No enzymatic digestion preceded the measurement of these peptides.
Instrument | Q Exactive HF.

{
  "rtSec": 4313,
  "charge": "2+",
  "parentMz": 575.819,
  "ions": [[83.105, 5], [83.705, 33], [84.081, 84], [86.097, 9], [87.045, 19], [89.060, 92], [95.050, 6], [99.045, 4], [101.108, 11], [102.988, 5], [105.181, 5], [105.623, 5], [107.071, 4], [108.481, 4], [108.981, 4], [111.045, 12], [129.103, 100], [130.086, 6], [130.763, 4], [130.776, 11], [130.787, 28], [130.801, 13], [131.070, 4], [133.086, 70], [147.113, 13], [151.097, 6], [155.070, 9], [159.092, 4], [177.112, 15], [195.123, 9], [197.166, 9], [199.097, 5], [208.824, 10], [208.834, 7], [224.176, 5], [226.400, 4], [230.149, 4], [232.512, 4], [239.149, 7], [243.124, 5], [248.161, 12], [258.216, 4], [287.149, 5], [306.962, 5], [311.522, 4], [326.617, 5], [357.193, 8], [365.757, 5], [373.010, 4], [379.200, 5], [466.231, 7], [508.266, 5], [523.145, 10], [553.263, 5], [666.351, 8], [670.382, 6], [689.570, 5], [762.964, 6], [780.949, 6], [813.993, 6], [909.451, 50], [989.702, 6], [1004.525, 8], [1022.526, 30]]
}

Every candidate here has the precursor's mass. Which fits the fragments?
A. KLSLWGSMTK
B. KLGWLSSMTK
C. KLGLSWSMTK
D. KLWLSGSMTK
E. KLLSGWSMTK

Best fit: B

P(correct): 0.99
Interpreted peaks: Imm-K-NH3 at 84.081; Imm-L/I at 86.097; a_1 at 101.108; y_1-H2O at 129.103; y_1-NH3 at 130.086; y_1 at 147.113; Imm-W at 159.092; b_2-H2O at 224.176; y_2-H2O at 230.149; y_2 at 248.161; internal LGW at 357.193; y_3 at 379.200; y_4 at 466.231; y_5 at 553.263; y_6 at 666.351; y_8 at 909.451; b_9 at 1004.525; y_9 at 1022.526